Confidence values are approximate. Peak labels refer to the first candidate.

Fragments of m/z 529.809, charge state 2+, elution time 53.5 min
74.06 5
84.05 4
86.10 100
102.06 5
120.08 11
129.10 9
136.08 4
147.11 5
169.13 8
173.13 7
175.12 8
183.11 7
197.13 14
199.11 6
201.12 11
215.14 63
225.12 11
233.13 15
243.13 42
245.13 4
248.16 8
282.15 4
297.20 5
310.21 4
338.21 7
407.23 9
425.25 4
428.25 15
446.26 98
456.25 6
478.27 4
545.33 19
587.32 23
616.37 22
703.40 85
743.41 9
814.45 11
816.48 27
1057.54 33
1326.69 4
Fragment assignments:
86.10,immonium L/I
446.26,y4+
703.40,y7+
215.14,a2+
243.13,b2+
816.48,y8+
616.37,y6+
545.33,y5+
428.25,y4-H2O+
197.13,int(VP)
201.12,int(IS)
225.12,b2-H2O+
129.10,y1-H2O+
248.16,y2+
169.13,int(VP-CO)
338.21,b3-H2O+
173.13,int(IS-CO)
183.11,int(IS-H2O)
199.11,int(PT)
74.06,immonium T
102.06,a1+
147.11,y1+
84.05,immonium E-H2O
425.25,b4-H2O+
Top candidate: ELISAVPTTK [almost certain]
Chemical formula: C47H83N11O16
Monoisotopic mass: 1057.6019 Da
Share of listed intensity explained: 79%
Bond coverage: 7 of 9
Protein's organism: Homo sapiens
Precursor neutral mass: 1057.603 Da

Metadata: The sample was sourced from Homo sapiens. Sample conditions: extract: MHC class I immunoprecipitated peptides. The peptides went into the measurement without being digested by a protease. For these measurements the instrument was orbitrap.